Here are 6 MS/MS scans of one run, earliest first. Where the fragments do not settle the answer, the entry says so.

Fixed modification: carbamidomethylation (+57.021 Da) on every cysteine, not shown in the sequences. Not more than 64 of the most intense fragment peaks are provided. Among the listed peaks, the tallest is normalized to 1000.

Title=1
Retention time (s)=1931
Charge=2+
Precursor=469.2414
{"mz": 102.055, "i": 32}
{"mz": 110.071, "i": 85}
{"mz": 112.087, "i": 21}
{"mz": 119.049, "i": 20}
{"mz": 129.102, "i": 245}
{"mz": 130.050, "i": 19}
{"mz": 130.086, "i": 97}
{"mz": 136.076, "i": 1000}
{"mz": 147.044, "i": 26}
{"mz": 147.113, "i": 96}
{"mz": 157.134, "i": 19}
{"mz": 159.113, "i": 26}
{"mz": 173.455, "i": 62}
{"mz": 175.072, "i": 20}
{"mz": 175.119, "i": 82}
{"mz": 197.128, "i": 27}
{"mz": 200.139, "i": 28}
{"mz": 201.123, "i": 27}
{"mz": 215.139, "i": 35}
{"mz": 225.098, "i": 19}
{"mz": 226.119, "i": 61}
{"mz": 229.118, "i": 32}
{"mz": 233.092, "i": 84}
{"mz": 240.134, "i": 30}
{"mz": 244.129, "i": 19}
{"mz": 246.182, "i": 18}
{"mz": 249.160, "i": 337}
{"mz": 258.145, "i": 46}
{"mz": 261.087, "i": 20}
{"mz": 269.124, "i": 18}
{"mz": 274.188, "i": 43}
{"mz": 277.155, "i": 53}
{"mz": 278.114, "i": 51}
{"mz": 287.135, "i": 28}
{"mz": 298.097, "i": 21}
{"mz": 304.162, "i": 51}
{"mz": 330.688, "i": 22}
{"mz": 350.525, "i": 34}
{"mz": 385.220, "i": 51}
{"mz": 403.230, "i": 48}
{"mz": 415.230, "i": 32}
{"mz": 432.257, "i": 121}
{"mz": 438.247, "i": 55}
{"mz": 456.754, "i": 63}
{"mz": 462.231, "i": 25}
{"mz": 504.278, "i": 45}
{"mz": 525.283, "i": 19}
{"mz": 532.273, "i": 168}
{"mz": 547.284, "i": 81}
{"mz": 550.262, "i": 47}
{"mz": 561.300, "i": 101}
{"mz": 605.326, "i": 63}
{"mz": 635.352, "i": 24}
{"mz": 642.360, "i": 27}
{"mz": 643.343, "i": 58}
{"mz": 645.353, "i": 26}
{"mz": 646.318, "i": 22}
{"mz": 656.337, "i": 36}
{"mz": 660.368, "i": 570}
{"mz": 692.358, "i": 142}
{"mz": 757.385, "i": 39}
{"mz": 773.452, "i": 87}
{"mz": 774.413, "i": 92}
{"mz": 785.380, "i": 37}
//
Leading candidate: YNIDREK
Assignment confidence: 0.95
Could also be: none
Calculated mass: 936.4665 Da; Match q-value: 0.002; Protein match: UDP-N-acetylmuramoyl-tripeptide--D-alanyl-D-alanine ligase (murF, D5RBB5)
Peaks accounted for:
| m/z | ion |
|---|---|
| 102.055 | imm. E |
| 112.087 | imm. R-NH3 |
| 129.102 | y(1)-H2O+ |
| 130.086 | y(1)-NH3+ |
| 136.076 | imm. Y |
| 147.113 | y(1)+ |
| 201.123 | internal-ID-CO |
| 229.118 | internal-ID |
| 258.145 | y(2)-H2O+ |
| 261.087 | b(2)-NH3+ |
| 278.114 | b(2)+ |
| 330.688 | y(5)++ |
| 385.220 | internal-IDR |
| 415.230 | y(3)-NH3+ |
| 432.257 | y(3)+ |
| 547.284 | y(4)+ |
| 642.360 | y(5)-H2O+ |
| 643.343 | y(5)-NH3+ |
| 660.368 | y(5)+ |
| 757.385 | y(6)-NH3+ |
| 774.413 | y(6)+ |
Probably co-isolated: GSVSTTVER, charge 2, m/z 468.24; its peaks: y(1)+ 175.119, b(3)+ 244.129, y(2)+ 304.162, y(3)+ 403.230, y(4)+ 504.278, y(5)+ 605.326, y(6)+ 692.358

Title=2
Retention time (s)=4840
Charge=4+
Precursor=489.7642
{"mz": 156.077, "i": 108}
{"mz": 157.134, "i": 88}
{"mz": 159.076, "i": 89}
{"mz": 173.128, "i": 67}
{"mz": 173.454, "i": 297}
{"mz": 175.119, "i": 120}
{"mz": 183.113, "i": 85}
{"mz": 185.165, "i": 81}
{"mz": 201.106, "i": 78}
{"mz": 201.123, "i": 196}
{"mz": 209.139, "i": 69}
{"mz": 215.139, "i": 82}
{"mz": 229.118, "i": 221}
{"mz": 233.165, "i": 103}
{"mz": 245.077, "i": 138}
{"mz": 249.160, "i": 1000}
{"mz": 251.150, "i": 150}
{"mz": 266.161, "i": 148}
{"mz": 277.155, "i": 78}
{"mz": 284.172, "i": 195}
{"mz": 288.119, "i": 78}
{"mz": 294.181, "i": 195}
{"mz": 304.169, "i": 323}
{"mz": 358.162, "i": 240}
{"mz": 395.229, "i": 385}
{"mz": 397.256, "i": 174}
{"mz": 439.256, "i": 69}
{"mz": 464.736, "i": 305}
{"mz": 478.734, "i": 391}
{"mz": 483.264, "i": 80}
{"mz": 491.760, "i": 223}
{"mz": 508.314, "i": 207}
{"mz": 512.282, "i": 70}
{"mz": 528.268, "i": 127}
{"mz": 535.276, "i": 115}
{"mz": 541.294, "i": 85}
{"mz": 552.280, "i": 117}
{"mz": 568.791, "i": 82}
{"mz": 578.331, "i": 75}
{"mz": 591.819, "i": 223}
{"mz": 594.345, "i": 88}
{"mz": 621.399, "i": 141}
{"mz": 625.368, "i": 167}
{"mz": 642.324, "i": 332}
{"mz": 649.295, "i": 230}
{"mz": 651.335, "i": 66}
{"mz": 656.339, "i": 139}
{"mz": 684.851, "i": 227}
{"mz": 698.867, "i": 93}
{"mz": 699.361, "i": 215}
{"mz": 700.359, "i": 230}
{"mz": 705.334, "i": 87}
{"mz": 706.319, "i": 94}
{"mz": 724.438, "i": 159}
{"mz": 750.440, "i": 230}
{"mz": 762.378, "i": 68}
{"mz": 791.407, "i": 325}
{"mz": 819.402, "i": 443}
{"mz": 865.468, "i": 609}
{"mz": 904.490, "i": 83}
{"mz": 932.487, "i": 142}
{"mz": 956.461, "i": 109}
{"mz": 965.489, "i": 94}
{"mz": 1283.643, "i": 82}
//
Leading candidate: not identified

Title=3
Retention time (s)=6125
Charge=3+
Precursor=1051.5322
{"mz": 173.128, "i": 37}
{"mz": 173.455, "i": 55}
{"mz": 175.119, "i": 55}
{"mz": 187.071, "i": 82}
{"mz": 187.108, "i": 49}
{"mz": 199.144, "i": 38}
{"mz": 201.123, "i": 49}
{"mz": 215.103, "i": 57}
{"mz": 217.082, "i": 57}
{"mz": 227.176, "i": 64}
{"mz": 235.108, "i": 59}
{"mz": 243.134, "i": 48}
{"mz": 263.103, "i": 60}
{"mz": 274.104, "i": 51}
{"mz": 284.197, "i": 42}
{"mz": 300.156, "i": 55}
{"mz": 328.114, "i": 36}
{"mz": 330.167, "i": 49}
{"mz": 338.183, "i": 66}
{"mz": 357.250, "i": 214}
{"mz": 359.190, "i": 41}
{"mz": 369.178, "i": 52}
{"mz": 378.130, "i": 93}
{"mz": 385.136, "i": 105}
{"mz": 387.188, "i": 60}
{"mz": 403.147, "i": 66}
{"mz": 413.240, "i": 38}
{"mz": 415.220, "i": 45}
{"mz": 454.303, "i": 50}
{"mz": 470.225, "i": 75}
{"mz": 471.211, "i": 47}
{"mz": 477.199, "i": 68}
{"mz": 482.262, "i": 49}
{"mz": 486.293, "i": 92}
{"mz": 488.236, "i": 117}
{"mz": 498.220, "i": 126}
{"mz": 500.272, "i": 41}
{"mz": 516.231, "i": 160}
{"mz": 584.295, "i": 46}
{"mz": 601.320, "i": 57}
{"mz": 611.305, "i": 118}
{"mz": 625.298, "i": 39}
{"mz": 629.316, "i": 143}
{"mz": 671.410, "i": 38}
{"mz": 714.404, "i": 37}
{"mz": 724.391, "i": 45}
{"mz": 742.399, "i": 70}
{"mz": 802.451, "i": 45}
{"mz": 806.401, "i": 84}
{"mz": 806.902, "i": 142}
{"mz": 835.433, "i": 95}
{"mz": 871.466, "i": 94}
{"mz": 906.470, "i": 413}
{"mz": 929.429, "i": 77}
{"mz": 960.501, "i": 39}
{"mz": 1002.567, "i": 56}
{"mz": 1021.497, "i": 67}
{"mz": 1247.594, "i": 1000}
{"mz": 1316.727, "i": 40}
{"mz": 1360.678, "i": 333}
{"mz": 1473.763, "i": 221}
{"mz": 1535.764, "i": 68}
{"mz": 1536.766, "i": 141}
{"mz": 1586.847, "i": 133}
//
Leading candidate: unknown

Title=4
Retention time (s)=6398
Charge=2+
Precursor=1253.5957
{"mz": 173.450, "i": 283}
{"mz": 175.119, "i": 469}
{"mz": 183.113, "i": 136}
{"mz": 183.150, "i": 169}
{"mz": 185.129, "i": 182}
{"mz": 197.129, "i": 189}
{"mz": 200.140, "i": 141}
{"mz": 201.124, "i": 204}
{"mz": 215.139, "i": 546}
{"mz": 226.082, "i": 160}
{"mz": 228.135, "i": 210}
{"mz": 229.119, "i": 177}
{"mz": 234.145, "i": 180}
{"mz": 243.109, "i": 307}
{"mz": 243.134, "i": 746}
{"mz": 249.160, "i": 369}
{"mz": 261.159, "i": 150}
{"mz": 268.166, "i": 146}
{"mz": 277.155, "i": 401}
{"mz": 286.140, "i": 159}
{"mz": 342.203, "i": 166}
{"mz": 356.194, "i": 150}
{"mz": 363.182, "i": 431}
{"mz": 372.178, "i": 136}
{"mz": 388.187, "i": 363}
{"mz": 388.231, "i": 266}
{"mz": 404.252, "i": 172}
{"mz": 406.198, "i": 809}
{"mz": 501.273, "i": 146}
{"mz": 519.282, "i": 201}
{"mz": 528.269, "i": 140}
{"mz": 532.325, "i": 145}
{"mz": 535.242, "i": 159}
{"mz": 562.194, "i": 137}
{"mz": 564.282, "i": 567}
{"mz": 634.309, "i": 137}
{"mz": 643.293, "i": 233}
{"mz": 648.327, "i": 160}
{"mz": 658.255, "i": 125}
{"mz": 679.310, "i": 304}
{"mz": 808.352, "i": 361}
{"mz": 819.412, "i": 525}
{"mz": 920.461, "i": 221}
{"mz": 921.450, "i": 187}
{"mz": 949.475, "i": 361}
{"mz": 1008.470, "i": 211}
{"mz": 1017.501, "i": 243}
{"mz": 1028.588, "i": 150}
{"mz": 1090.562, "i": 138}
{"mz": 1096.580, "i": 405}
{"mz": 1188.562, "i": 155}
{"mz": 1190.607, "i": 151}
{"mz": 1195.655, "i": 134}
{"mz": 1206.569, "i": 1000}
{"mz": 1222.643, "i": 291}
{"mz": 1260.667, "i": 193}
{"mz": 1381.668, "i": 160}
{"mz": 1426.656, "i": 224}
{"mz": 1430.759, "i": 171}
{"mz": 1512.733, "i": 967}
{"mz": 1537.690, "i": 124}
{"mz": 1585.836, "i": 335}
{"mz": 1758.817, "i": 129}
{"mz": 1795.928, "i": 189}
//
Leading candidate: no confident match
Several fragments fit a peptide of similar m/z: EIYLEVGFQGYPTSIEDCGISK, charge 2, m/z 1253.10; its peaks: y(2)+ 234.145, b(2)+ 243.134, y(4)+ 404.252, b(3)+ 406.198, b(4)+ 519.282, y(5)+ 564.282, b(5)+ 648.327, y(6)+ 679.310, y(7)+ 808.352, y(9)+ 1008.470, y(11)+ 1206.569, y(13)+ 1426.656

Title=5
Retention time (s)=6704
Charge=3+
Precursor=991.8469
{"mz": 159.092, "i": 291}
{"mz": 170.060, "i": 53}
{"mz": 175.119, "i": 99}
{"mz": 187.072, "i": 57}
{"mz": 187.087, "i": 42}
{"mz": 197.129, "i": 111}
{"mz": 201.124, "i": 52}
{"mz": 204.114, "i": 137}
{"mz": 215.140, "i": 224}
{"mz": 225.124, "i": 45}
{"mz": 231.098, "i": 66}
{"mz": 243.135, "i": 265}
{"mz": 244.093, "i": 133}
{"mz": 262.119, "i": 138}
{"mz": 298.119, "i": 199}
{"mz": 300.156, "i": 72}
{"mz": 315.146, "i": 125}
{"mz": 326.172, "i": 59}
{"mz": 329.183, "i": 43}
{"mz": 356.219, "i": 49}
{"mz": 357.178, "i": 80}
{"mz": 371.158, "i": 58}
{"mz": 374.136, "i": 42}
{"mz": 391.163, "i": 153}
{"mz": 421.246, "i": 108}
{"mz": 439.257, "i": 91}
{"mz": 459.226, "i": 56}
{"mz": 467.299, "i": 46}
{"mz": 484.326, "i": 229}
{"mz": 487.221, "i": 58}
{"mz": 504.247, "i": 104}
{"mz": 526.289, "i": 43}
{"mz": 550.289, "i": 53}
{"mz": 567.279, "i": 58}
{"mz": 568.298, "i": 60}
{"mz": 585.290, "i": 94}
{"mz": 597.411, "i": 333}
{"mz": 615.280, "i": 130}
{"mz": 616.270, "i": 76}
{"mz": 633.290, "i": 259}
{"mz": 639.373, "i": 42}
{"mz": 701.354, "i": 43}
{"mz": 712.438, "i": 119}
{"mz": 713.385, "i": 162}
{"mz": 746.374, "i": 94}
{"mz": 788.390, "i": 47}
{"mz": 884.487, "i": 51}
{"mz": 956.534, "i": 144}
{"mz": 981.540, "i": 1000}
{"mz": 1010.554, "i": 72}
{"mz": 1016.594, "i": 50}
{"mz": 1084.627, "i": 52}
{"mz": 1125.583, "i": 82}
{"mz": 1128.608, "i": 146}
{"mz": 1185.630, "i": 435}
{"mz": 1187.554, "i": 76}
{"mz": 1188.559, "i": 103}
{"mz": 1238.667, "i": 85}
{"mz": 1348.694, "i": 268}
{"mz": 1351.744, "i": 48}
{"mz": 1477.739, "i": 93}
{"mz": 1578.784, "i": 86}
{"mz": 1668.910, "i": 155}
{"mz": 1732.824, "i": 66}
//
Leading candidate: none found

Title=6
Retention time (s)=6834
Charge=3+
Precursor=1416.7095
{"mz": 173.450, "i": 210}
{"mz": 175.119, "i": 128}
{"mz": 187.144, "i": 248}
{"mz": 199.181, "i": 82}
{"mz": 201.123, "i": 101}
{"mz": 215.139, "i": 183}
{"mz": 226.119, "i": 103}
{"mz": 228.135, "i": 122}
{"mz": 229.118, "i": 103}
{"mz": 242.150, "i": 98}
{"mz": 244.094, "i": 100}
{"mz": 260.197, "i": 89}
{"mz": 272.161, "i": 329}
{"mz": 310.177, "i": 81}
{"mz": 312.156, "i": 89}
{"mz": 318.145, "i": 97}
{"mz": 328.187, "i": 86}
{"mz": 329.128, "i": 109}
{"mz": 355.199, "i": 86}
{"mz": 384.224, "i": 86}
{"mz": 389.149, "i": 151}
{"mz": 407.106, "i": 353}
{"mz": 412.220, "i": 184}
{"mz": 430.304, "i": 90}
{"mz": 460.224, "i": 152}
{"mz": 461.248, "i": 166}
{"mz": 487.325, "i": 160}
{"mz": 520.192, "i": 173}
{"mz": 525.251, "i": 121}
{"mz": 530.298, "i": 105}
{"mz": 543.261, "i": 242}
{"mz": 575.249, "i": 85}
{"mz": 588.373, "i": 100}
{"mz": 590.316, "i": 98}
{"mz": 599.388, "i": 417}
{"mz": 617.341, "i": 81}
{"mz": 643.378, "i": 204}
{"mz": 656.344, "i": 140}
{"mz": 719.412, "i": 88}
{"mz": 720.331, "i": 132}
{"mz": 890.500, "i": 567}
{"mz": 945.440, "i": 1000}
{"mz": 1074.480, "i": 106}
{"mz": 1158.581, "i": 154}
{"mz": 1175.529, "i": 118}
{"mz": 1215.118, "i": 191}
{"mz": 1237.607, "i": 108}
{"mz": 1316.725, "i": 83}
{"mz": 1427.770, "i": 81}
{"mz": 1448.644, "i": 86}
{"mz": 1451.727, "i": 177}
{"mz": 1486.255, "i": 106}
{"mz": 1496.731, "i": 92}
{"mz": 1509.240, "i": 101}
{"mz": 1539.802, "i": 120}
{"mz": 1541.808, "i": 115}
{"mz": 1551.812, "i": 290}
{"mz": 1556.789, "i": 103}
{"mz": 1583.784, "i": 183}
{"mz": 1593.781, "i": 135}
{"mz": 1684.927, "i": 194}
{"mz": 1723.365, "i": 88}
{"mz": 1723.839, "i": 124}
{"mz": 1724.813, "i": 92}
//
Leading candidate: no reliable match
Several fragments fit a peptide of similar m/z: MCDLVLDGGFGAFCLTEPGAGSDASAGR, charge 2, m/z 1416.13; its peaks: y(1)+ 175.119, b(3)+ 407.106, y(5)+ 461.248, b(4)+ 520.192, y(8)+ 720.331, y(11)+ 945.440, y(12)+ 1074.480, y(13)+ 1175.529, y(15)+ 1448.644

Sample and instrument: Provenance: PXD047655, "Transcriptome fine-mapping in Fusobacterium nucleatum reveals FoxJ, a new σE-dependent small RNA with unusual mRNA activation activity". The biological source of the sample is Fusobacterium nucleatum subsp. nucleatum ATCC 23726. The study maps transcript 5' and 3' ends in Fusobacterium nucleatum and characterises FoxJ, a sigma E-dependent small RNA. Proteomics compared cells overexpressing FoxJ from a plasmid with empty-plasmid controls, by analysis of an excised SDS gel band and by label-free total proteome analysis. The sample: strain: ATCC 23726; material: cells; genome: NZ_CP028109.1. The protease here was trypsin. Run on Orbitrap Fusion, fragmented with HCD.